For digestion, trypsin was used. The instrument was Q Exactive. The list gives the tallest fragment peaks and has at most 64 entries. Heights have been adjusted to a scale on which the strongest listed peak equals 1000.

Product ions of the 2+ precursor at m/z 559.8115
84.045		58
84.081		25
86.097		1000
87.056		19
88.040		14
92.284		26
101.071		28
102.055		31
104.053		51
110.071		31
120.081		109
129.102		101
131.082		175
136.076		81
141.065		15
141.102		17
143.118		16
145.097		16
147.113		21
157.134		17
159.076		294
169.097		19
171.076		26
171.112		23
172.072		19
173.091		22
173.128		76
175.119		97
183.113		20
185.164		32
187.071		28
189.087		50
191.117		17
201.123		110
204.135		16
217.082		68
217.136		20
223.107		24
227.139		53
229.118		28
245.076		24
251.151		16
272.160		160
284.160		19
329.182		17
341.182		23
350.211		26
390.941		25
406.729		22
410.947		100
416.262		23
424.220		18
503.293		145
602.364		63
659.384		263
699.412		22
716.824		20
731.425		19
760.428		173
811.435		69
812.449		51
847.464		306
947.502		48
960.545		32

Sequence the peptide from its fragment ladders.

A neutral mass of 1117.608 Da follows from the precursor at m/z 559.8115 with charge 2+.

y ladder, read from the C-terminal end, beginning with water plus a proton (19.018):
y1 175.119: +156.101 = R
y3 416.262: +241.143 = a gap consistent with L/I + Q
y4 503.293: +87.031 = S
y5 602.364: +99.071 = V
y6 659.384: +57.020 = G
y7 760.428: +101.044 = T
y8 847.464: +87.036 = S
y9 960.545: +113.081 = L/I
Last y ion to whole peptide (MH+): 158.07 = a gap consistent with A + S, or G + T

b series, N-terminal residue first, counted from a proton (1.007):
b2 159.076: +158.069 = a gap consistent with A + S, or G + T
b3 272.160: +113.084 = L/I

Combined: [gap 158.069]LSTGVS[gap 241.143]R. These steps give only the mass of each gap. Leu and Ile weigh the same, so both are written L.

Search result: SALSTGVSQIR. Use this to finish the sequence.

SA accounts for the 158.069 gap (calc. 158.069).
QI accounts for the 241.143 gap (calc. 241.143).
Calculated mass 1117.609 Da; observed 1117.608 Da.

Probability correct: 99%
Interpreted peaks: immonium Q-NH3 (84.045), immonium L/I (86.097), immonium Q (101.071), a2 (131.082), b2-H2O (141.065), b2 (159.076), internal-ST-H2O (171.076), internal-LS-CO (173.128), y1 (175.119), internal-LS-H2O (183.113), internal-ST (189.087), internal-LS (201.123), b3 (272.160), internal-SQI (329.182), b4-H2O (341.182), y3 (416.262), y4 (503.293), y5 (602.364), y6 (659.384), y7 (760.428), y8 (847.464), y9 (960.545)